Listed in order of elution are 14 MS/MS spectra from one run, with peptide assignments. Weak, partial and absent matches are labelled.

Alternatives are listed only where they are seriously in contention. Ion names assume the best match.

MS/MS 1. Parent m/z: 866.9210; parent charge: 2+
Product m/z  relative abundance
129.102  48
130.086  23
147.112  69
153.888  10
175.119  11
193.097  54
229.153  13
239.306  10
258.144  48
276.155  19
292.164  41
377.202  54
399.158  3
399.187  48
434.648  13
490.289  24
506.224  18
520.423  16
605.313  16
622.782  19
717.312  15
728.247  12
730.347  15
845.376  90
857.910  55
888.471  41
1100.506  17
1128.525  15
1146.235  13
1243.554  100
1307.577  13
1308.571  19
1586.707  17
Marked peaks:
147.112 y(1)
276.155 y(2)
377.202 y(3)
490.289 y(4)
605.313 y(5)
888.471 y(8)
717.312 b(7)
845.376 b(8)
1128.525 b(11)
1243.554 b(12)
1586.707 b(15)
129.102 y(1)-H2O
130.086 y(1)-NH3
258.144 y(2)-H2O
506.224 b(10)-H2O(2+)
857.910 precursor-H2O(2+)
399.187 internal PSVD
Likeliest peptide: TGGEDRTQPSVDLTEK
Probability: 90%
Close rivals: n/a
Intensity explained: 72%

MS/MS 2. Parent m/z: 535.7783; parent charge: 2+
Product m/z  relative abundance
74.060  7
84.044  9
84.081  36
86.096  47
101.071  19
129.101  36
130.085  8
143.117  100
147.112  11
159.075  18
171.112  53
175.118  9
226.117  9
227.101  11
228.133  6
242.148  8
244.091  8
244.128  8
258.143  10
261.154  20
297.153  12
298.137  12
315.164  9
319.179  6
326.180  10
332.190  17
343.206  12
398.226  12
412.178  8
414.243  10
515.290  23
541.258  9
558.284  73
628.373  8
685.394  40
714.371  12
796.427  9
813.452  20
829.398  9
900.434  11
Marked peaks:
147.112 y(1)
261.154 y(2)
332.190 y(3)
558.284 y(5)
714.371 y(7)
829.398 y(8)
900.434 y(9)
171.112 b(2)
242.148 b(3)
129.101 y(1)-H2O
130.085 y(1)-NH3
244.128 y(2)-NH3
315.164 y(3)-NH3
541.258 y(5)-NH3
143.117 a(2)
227.101 internal PE
244.091 internal ADG
298.137 internal PEA
412.178 internal PEAN
84.044 imm. E-H2O
84.081 imm. K-NH3
86.096 imm. L/I
Likeliest peptide: GLADGVPEANK
Probability: 99%
Close rivals: n/a
Intensity explained: 68%
Probably co-isolated: TGVQGLTAPAR, 2+, precursor 535.80. Ions: b(2) 159.075, y(1) 175.118, b(3) 258.143, y(3) 343.206, y(4) 414.243, y(5) 515.290, y(6) 628.373, y(7) 685.394, y(8) 813.452

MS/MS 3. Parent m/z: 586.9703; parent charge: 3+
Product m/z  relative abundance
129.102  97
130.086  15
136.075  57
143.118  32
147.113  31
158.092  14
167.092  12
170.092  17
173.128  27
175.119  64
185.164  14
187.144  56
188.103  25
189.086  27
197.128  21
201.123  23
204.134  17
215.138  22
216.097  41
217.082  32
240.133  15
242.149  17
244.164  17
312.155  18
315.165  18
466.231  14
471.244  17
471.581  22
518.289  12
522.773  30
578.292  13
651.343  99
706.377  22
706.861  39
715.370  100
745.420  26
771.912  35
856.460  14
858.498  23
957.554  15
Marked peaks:
175.119 y(1)
188.103 y(3)(2+)
466.231 y(8)(2+)
522.773 y(9)(2+)
651.343 y(11)(2+)
771.912 y(13)(2+)
217.082 b(2)
158.092 y(1)-NH3
578.292 y(10)-H2O(2+)
706.861 y(12)-NH3(2+)
312.155 b(3)-H2O
189.086 a(2)
187.144 internal TI-CO
197.128 internal TI-H2O
215.138 internal TI
242.149 internal IQ
Likeliest peptide: DTIQKEIAAREEAER
Probability: 90%
Close rivals: n/a
Intensity explained: 43%

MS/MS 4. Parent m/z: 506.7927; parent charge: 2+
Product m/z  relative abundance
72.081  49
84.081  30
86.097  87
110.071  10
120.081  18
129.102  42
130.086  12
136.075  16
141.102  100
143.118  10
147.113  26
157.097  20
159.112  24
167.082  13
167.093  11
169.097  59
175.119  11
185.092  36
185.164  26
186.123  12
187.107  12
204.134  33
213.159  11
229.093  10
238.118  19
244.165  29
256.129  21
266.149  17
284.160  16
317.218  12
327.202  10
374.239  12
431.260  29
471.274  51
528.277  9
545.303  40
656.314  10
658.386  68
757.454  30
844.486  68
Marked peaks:
147.113 y(1)
204.134 y(2)
317.218 y(3)
374.239 y(4)
431.260 y(5)
545.303 y(6)
658.386 y(7)
757.454 y(8)
844.486 y(9)
471.274 y(10)(2+)
169.097 b(2)
256.129 b(3)
129.102 y(1)-H2O
130.086 y(1)-NH3
186.123 y(2)-H2O
187.107 y(2)-NH3
528.277 y(6)-NH3
238.118 b(3)-H2O
141.102 a(2)
157.097 internal PS-CO
167.082 internal PS-H2O
185.092 internal PS
185.164 internal VL-CO
213.159 internal VL
229.093 internal NGG
266.149 internal PSV-H2O
284.160 internal PSV
327.202 internal VLN
72.081 imm. V
84.081 imm. K-NH3
86.097 imm. L/I
Likeliest peptide: APSVLNGGLGK
Probability: 99%
Close rivals: n/a
Intensity explained: 88%

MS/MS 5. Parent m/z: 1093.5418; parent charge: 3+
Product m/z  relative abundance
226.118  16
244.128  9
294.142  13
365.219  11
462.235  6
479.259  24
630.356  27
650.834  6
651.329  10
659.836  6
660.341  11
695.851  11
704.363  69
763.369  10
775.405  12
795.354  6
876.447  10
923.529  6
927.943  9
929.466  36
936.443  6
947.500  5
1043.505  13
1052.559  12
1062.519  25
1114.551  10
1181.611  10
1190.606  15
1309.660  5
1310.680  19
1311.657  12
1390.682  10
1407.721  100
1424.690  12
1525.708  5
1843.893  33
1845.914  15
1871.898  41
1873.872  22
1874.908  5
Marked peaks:
704.363 y(7)
929.466 y(9)
1043.505 y(10)
1114.551 y(11)
1310.680 y(13)
1407.721 y(14)
630.356 b(6)
923.529 b(9)
1052.559 b(10)
1181.611 b(11)
1309.660 b(12)
1424.690 b(13)
763.369 b(14)(2+)
1871.898 b(18)
936.443 b(18)(2+)
1390.682 y(14)-NH3
695.851 y(14)-NH3(2+)
927.943 b(18)-NH3(2+)
1843.893 a(18)
226.118 internal PQ
244.128 internal DK
365.219 internal APPV
479.259 internal PPVAN
Likeliest peptide: LTTGTRPPVEEQDTSTSAPPVANPQATADKQA
Probability: 90%
Close rivals: n/a
Intensity explained: 73%

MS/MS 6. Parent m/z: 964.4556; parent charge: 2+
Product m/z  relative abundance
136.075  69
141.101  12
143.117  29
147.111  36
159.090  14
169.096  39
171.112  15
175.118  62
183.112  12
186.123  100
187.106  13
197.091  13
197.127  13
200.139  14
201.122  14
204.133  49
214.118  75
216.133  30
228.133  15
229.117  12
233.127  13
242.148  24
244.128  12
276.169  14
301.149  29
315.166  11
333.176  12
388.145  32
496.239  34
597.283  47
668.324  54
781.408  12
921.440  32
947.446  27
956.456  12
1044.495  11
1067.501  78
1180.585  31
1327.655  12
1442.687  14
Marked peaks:
147.111 y(1)
204.133 y(2)
333.176 y(3)
496.239 y(4)
597.283 y(5)
668.324 y(6)
781.408 y(7)
1067.501 y(10)
1180.585 y(11)
1327.655 y(12)
1442.687 y(13)
214.118 b(2)
301.149 b(3)
187.106 y(2)-NH3
315.166 y(3)-H2O
197.091 b(2)-NH3
186.123 a(2)
143.117 internal LG-CO
171.112 internal LG
201.122 internal DI-CO
229.117 internal DI
244.128 internal VSG
388.145 internal SGQD
136.075 imm. Y
Likeliest peptide: NVSGQDFLGNDIATYEGK
Probability: 99%
Close rivals: n/a
Intensity explained: 70%

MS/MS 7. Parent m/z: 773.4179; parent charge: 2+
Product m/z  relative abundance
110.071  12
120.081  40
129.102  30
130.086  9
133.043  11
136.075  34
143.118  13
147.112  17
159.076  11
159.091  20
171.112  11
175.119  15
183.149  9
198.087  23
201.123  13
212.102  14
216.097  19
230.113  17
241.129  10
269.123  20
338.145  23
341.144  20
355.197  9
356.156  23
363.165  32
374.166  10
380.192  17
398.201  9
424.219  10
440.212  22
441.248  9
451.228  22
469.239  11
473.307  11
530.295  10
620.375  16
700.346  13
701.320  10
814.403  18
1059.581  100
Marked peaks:
147.112 y(1)
473.307 y(4)
620.375 y(5)
1059.581 y(9)
530.295 y(9)(2+)
216.097 b(3)
374.166 b(5)
129.102 y(1)-H2O
130.086 y(1)-NH3
198.087 b(3)-H2O
269.123 b(4)-H2O
356.156 b(5)-H2O
469.239 b(6)-H2O
159.076 internal GT
201.123 internal SI
212.102 internal PN
230.113 internal GTA
341.144 internal PNE
440.212 internal PNEV
701.320 internal PNEVFN
120.081 imm. F
Likeliest peptide: GGTASIPNEVFNLVK
Probability: 90%
Close rivals: n/a
Intensity explained: 60%

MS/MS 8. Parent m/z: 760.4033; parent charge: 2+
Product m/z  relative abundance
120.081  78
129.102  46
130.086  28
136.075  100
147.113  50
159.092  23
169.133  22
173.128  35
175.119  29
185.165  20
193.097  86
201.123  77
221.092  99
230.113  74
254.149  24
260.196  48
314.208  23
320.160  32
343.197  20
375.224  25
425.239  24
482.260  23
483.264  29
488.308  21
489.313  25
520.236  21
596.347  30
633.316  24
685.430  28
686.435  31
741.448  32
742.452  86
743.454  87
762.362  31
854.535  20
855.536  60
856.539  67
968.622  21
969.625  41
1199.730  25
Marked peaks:
147.113 y(1)
201.123 b(2)
314.208 b(3)
129.102 y(1)-H2O
130.086 y(1)-NH3
173.128 a(2)
Likeliest peptide: SLLLEM[+15.9949]LGQDLSGK
Probability: 60%
Close rivals: n/a

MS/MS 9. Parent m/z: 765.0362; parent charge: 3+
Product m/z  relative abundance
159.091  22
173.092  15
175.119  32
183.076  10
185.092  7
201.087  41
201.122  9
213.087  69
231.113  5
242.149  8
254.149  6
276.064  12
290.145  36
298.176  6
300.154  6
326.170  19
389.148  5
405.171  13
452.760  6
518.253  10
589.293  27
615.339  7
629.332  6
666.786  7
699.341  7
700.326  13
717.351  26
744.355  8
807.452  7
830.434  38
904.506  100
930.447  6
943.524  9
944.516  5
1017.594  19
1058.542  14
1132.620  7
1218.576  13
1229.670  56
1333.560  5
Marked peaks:
175.119 y(1)
290.145 y(2)
405.171 y(3)
518.253 y(4)
589.293 y(5)
717.351 y(6)
830.434 y(7)
943.524 y(8)
1058.542 y(9)
1218.576 y(10)
699.341 y(6)-H2O
700.326 y(6)-NH3
629.332 b(5)-NH3
744.355 b(6)-NH3
1333.560 b(10)-NH3
666.786 b(10)-H2O(2+)
242.149 internal LQ
276.064 internal C[+57.0215]D
389.148 internal C[+57.0215]DI
159.091 imm. W
Likeliest peptide: QFKLEDWQC[+57.0215]DILQAIDDR
Probability: 99%
Close rivals: n/a
Intensity explained: 43%
Probably co-isolated: EAVPDIPFQMLLR, 2+, precursor 764.91. Ions: b(2) 201.087, b(3) 300.154, y(6) 807.452, y(7) 904.506, y(8) 1017.594, y(9) 1132.620, y(10) 1229.670

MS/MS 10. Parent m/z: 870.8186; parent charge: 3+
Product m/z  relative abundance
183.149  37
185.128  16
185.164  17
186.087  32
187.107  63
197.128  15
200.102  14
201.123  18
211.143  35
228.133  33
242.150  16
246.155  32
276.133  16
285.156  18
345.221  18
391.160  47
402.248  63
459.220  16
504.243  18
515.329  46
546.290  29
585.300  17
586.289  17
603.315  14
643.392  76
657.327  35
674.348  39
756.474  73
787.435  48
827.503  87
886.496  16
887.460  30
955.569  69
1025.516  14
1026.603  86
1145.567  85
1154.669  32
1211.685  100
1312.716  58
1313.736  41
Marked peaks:
246.155 y(2)
345.221 y(3)
402.248 y(4)
515.329 y(5)
643.392 y(6)
756.474 y(7)
827.503 y(8)
955.569 y(9)
1026.603 y(10)
1154.669 y(11)
1211.685 y(12)
1312.716 y(13)
276.133 b(2)
391.160 b(3)
504.243 b(4)
603.315 b(5)
674.348 b(6)
787.435 b(7)
886.496 b(8)
585.300 b(5)-H2O
586.289 b(5)-NH3
657.327 b(6)-NH3
185.128 internal AL
186.087 internal QG
200.102 internal QA
228.133 internal VQ
242.150 internal IQ
285.156 internal VQG
Likeliest peptide: QFDIVALVQGGGLTGQAQAIQLGVAR
Probability: 99%
Close rivals: n/a
Intensity explained: 74%

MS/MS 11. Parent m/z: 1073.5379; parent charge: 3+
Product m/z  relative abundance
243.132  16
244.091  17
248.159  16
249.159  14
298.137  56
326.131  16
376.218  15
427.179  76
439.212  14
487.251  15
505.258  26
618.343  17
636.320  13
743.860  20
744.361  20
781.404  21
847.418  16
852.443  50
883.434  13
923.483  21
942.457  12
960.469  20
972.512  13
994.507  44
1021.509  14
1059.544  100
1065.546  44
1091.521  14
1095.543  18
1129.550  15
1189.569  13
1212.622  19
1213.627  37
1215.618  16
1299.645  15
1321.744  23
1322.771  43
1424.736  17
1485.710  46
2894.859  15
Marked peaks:
248.159 y(2)
376.218 y(3)
505.258 y(4)
618.343 y(5)
781.404 y(6)
852.443 y(7)
923.483 y(8)
994.507 y(9)
1065.546 y(10)
1212.622 y(11)
1299.645 y(12)
960.469 b(9)
1059.544 b(10)
1485.710 b(14)
487.251 y(4)-H2O
942.457 b(9)-H2O
243.132 internal EI
298.137 internal PAE
427.179 internal PAEE
Likeliest peptide: KFDGLGLNDVPAEEIFSSSFAAAAYLEQTK
Probability: 90%
Close rivals: n/a
Intensity explained: 62%

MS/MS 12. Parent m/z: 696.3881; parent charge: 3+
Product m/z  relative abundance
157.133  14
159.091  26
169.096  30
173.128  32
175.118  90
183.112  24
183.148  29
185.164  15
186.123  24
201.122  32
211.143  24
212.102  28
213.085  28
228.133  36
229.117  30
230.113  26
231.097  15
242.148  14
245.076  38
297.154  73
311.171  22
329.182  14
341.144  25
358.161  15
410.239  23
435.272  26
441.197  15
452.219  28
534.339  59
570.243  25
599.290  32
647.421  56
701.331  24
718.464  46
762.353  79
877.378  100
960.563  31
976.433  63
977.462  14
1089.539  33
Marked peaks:
175.118 y(1)
435.272 y(3)
534.339 y(4)
647.421 y(5)
718.464 y(6)
960.563 y(8)
230.113 b(3)
212.102 b(3)-H2O
341.144 b(4)-H2O
Likeliest peptide: GATEVQILDSLNQAIVIFR
Probability: 90%
Close rivals: n/a
Intensity explained: 29%

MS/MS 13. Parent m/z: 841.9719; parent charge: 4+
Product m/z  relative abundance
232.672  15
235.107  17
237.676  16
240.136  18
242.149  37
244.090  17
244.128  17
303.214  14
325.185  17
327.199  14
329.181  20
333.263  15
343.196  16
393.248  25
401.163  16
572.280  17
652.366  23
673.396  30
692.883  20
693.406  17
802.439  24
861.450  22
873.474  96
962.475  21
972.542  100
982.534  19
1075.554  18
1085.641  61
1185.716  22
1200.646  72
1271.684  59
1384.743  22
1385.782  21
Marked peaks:
303.214 y(2)
673.396 y(5)
802.439 y(6)
873.474 y(7)
972.542 y(8)
1200.646 y(10)
1271.684 y(11)
692.883 y(12)(2+)
242.149 b(2)
343.196 b(3)
325.185 b(3)-H2O
652.366 b(6)-NH3
982.534 b(18)-NH3(2+)
327.199 internal INV
329.181 internal TIN
Likeliest peptide: QLTINVLEVEKVDLDASLLADLVAEQLEKR
Probability: 90%
Close rivals: n/a
Intensity explained: 60%

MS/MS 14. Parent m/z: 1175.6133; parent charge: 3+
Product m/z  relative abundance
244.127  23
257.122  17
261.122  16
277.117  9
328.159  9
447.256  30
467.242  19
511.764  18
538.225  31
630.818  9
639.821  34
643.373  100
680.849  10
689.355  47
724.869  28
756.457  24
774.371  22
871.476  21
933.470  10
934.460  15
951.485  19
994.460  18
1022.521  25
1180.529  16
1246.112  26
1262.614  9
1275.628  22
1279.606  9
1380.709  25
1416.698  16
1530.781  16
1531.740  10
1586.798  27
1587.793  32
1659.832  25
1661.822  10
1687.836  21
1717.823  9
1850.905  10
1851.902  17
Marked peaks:
447.256 y(4)
643.373 y(6)
756.457 y(7)
871.476 y(8)
538.225 b(5)
934.460 b(9)
1416.698 y(13)-NH3
1586.798 y(15)-NH3
1687.836 y(16)-NH3
1850.905 y(17)-NH3
1380.709 y(26)-NH3(2+)
328.159 internal AQQ
1587.793 y(15)-NH3+i
1851.902 y(17)-NH3+i
Likeliest peptide: [-17.0265]-QPQNSPLSVAQQVALIYTGINGYLDDLPVSNVK
Probability: 60%
Close rivals: n/a

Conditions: The sample analysed here came from Phaeodactylum tricornutum. Recorded for this sample: material: cells. Enzymatic digestion was performed using trypsin. Source instrument: Q Exactive Plus.